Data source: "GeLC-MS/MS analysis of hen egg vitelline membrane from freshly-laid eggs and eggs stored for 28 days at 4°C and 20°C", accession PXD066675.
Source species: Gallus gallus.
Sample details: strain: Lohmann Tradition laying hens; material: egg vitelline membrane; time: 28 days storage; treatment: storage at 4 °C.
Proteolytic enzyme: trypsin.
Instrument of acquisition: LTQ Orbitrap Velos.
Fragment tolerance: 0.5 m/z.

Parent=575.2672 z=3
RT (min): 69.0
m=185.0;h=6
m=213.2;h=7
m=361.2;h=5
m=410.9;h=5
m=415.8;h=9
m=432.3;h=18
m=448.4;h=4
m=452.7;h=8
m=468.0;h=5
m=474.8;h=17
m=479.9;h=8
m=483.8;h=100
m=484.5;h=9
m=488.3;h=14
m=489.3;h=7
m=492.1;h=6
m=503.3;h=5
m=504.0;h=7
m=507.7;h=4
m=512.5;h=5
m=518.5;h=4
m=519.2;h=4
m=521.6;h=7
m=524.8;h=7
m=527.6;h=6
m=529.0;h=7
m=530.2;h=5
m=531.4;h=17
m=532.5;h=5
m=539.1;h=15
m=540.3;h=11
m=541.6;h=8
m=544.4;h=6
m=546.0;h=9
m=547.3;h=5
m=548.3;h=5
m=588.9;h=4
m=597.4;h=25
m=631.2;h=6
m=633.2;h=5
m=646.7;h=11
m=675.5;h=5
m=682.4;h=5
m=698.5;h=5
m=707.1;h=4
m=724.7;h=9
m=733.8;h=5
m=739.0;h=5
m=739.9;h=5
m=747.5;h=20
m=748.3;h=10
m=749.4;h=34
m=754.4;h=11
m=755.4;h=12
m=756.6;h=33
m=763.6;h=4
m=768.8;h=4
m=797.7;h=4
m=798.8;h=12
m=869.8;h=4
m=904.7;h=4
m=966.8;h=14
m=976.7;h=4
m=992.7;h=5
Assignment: IVSDGNGM[+15.9949]NAW[+31.9898]VAWR, 90%
Chemical formula: C74H110N22O24S
Theoretical neutral mass: 1722.7784 Da
Error: +0.8 ppm
Share of listed intensity explained: 29%
Bond coverage: 6 of 14
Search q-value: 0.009
Protein's organism: Gallus gallus
Precursor neutral mass: 1722.780 Da
Residues the ladder does not order: I1-V2, S3-M8, N9-A10, W14-R15
Fragment assignments: {"b2": 213.2, "y2": 361.2, "y3": 432.3, "y7++": 468.0, "b10++": 488.3, "y4": 531.4, "y4 M+1": 532.5, "b11++": 597.4, "b13++": 682.4, "y13-H2O++": 747.5, "y5": 749.4, "y13++": 756.6}